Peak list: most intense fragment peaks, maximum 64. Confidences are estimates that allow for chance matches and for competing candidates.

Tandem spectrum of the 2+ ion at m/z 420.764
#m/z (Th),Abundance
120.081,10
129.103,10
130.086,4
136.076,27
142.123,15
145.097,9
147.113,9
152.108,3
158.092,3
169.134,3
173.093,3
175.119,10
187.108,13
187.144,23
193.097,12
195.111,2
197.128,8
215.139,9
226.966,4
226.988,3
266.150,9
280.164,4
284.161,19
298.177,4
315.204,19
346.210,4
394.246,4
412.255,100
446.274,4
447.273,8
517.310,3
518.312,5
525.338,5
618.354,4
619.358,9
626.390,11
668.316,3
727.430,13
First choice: ITTLPPAK
ID confidence: near certain, 99%
Runners-up: none close
Chemical formula: C39H69N9O11; Theoretical neutral mass: 839.5117 Da; Bonds covered: 6 of 7; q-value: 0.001; Protein: Fumarate reductase flavoprotein subunit (frdA, P00363); Position in protein: 571-578; Protein's organism: Escherichia coli; Observed mass: 839.513 Da; Order not fixed by the main ion series: P6-A7
Peak annotations:
129.103  y1-H2O
130.086  y1-NH3
147.113  y1
187.144  a2
195.111  internal-PP
197.128  b2-H2O
215.139  b2
266.150  internal-PPA
298.177  b3-H2O
315.204  y3
394.246  y4-H2O
412.255  y4
525.338  y5
626.390  y6
727.430  y7

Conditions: The sample under study is from Escherichia coli. The study repurposes the Citrobacter freundii propanediol utilisation (Pdu) microcompartment, expressed in Escherichia coli, to package a specified DNA segment via an engineered LacI repressor targeted into the shell lumen. Twin-Strep-tagged microcompartments were affinity-purified, separated by SDS-PAGE, and selected gel bands were analysed by mass spectrometry to identify shell proteins and the PduD(1-18)-LacI-EGFP fusion. Enzyme: trypsin. Peptide fragmentation: HCD.